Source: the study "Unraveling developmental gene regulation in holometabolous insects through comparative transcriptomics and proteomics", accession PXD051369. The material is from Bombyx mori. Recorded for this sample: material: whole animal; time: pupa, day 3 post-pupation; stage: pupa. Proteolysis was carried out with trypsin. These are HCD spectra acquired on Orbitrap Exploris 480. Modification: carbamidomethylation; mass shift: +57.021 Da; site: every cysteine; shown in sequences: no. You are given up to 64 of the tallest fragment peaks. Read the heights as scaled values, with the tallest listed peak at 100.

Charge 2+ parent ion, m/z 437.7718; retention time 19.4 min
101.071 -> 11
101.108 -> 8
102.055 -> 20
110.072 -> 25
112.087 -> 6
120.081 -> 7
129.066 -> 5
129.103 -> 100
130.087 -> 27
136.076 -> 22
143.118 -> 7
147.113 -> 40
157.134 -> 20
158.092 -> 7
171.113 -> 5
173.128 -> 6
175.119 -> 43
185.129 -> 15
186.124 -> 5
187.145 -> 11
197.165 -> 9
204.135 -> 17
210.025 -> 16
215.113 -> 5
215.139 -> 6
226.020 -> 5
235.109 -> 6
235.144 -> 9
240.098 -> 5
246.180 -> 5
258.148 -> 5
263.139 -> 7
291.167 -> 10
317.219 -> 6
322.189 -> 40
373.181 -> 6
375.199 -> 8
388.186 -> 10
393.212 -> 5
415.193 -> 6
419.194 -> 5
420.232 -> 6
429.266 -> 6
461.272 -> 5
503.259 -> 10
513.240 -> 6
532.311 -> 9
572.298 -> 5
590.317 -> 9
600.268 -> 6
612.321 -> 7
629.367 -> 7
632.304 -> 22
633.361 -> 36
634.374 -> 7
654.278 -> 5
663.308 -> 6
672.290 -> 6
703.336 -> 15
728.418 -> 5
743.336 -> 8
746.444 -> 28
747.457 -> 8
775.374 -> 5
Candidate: KLTSQAVK (99%)
Mods: none
Molecular formula: C38H71N11O12
Monoisotopic mass: 873.5284 Da
Error: +0.8 ppm
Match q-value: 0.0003
Protein match: Eukaryotic translation initiation factor 2 subunit 1 (693063, Q4TTE0)
Neutral mass: 873.529 Da
Explained peaks:
101.071 -> 11 (Q immonium)
101.108 -> 8 (a1)
102.055 -> 20 (?)
110.072 -> 25 (?)
112.087 -> 6 (?)
120.081 -> 7 (?)
129.066 -> 5 (?)
129.103 -> 100 (y1-H2O)
130.087 -> 27 (y1-NH3)
136.076 -> 22 (?)
143.118 -> 7 (?)
147.113 -> 40 (y1)
157.134 -> 20 (?)
158.092 -> 7 (?)
171.113 -> 5 (?)
173.128 -> 6 (?)
175.119 -> 43 (?)
185.129 -> 15 (?)
186.124 -> 5 (?)
187.145 -> 11 (?)
197.165 -> 9 (?)
204.135 -> 17 (?)
210.025 -> 16 (?)
215.113 -> 5 (?)
215.139 -> 6 (?)
226.020 -> 5 (?)
235.109 -> 6 (?)
235.144 -> 9 (?)
240.098 -> 5 (?)
246.180 -> 5 (y2)
258.148 -> 5 (y5-NH3++)
263.139 -> 7 (?)
291.167 -> 10 (?)
317.219 -> 6 (y3)
322.189 -> 40 (?)
373.181 -> 6 (?)
375.199 -> 8 (?)
388.186 -> 10 (int. TSQA)
393.212 -> 5 (?)
415.193 -> 6 (?)
419.194 -> 5 (?)
420.232 -> 6 (?)
429.266 -> 6 (precursor-NH3++)
461.272 -> 5 (?)
503.259 -> 10 (?)
513.240 -> 6 (?)
532.311 -> 9 (y5)
572.298 -> 5 (?)
590.317 -> 9 (?)
600.268 -> 6 (?)
612.321 -> 7 (?)
629.367 -> 7 (b6)
632.304 -> 22 (?)
633.361 -> 36 (y6)
634.374 -> 7 (?)
654.278 -> 5 (?)
663.308 -> 6 (?)
672.290 -> 6 (?)
703.336 -> 15 (?)
728.418 -> 5 (?)
743.336 -> 8 (?)
746.444 -> 28 (y7)
747.457 -> 8 (?)
775.374 -> 5 (?)